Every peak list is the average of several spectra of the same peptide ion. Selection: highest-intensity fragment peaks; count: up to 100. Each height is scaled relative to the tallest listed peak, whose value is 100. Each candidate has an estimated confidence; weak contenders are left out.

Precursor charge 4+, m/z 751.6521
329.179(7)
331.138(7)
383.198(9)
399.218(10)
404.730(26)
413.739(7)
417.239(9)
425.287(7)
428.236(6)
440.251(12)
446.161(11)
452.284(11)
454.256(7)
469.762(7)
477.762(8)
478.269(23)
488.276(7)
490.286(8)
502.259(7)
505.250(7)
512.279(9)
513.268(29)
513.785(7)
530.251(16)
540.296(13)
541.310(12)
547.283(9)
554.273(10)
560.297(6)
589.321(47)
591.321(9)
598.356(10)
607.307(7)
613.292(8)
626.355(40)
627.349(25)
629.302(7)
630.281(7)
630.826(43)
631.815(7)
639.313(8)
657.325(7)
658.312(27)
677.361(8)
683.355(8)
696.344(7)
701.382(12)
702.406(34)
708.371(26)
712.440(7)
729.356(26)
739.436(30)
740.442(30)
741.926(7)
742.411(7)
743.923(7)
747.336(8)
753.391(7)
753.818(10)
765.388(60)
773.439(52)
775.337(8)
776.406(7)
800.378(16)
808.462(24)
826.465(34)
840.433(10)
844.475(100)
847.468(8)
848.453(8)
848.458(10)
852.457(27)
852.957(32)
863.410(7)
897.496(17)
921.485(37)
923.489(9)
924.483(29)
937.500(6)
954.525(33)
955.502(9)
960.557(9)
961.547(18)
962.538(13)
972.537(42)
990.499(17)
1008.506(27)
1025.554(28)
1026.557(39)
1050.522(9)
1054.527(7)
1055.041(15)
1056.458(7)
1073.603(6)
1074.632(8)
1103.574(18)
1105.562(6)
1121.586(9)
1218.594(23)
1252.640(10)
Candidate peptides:
1) RNEIILSAGAMGSPQLLMLSGVGPADHLR (confident)
Chemical formula: C129H219N39O39S2
Bonds covered: 17 of 28
Fragment annotation: 329.18 internal-LSAG, 331.14 internal-AGAM, 383.20 y7++, 404.73 b7-H2O++, 413.74 b7++, 440.25 b8-H2O++, 452.28 internal-PQLL, 477.76 b9++, 513.27 b4, 598.36 a5, 607.31 b12++, 626.36 b5, 627.35 b5 iso1, 683.36 y13++, 708.37 y6, 739.44 b6, 765.39 y7, 808.46 b7-H2O, 826.47 b7, 852.46 y16++, 852.96 y16++ iso1, 897.50 b8, 921.49 y9, 924.48 y18++, 937.50 b9-NH3, 954.53 b9, 990.50 y10-H2O, 1008.51 y10, 1025.55 b10, 1103.57 y11-H2O, 1121.59 y11, 1252.64 y12

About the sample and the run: The sample is from Zea mays. Fragmentation was carried out by CID.